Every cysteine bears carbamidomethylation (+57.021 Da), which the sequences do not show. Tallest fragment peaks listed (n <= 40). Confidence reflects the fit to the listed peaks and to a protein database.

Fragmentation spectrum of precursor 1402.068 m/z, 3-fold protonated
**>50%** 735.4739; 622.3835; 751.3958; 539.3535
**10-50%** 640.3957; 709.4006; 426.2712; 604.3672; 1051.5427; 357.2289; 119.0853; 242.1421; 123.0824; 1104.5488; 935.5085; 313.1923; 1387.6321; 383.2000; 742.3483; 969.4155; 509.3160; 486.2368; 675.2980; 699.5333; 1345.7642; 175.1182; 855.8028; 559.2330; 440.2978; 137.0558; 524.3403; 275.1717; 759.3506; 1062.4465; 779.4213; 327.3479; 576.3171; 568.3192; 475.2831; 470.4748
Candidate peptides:
1. AVAALLTIPEAEKSPLM[Oxidation]SEFQSQISSNPELAAIFESIQK - 0.60
2. anything else - 0.40
Observed mass: 4203.182 Da
Labelled peaks: y2+ +QK at 275.1717; y4+ +SI at 475.2831; y6+ +FE at 751.3958; y8+ +AI at 935.5085; b4+ at 313.1923; b5+ +L at 426.2712; b6+ +L at 539.3535; b7+ +T at 640.3957; b7-H2O+ at 622.3835; b8-H2O+ at 735.4739

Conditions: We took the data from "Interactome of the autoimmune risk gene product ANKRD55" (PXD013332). The sample comes from Homo sapiens. Sample conditions: strain: HEK293; material: cells; genotype: overexpression of FLAG-ANKRD55 isoform 001; extract: total protein extract, FLAG immunoprecipitate; method: nanoLC-MS/MS, LTQ Orbitrap XL, DDA CID. Proteolytic enzyme: trypsin. Fragmentation by CID.